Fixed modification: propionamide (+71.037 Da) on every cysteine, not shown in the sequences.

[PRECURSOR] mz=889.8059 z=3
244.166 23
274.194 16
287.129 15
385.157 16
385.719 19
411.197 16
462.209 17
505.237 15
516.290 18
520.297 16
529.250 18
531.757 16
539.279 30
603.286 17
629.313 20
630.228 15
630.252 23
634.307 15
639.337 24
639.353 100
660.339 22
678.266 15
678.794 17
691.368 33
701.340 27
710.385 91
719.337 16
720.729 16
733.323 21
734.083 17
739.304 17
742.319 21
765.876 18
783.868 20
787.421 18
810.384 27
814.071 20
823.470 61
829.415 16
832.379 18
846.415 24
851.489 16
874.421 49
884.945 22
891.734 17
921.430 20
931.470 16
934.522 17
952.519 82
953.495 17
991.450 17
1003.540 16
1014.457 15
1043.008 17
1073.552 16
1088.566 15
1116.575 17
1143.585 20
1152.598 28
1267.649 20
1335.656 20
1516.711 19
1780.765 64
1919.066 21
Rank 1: GTETCGLIQVTLLDTVELATYTVR
Probability correct: 90%
Modifications: only the fixed ones
Precursor mass error: +4.6 ppm
Species: Homo sapiens
Observed mass: 2666.396 Da
Stretches of unproven order: G1-L7, Q9-V10, T11-L13, D14-V16, T20-T22, V23-R24
Marked peaks: y2+ at 274.194, y4-H2O+ at 520.297, y5+ at 639.353, y6+ at 710.385, b7+ at 733.323, y7+ at 823.470, b8+ at 846.415, y8-H2O+ at 934.522, y8+ at 952.519, b10+ at 1073.552, y11+ at 1267.649

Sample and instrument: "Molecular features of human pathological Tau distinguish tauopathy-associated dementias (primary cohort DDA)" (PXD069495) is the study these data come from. Source organism: Homo sapiens. Sample conditions: material: cerebral cortex; clinical group: chronic traumatic encephalopathy; extract: sarkosyl-insoluble fraction. Enzymatic digestion was performed using trypsin. Spectrometer: timsTOF Pro.